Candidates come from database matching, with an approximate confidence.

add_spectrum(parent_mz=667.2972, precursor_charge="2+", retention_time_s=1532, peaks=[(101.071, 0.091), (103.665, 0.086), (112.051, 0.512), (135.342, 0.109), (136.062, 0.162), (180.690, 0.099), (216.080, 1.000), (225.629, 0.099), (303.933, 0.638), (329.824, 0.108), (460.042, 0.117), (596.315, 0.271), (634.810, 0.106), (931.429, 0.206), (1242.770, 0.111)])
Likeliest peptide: SVEC(cam)FDPHTNK
Confidence: 60%
Also possible: another sequence or form (40%)
Measured neutral mass: 1332.580 Da
Peak annotations: y5+ = 596.32

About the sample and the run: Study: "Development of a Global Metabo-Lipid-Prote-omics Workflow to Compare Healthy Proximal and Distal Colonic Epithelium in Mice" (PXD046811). Source organism: Mus musculus. Recorded for this sample: genotype: wild type; health: healthy. Enzyme: trypsin. Fragmentation was carried out by HCD, with Q Exactive HF-X as the instrument.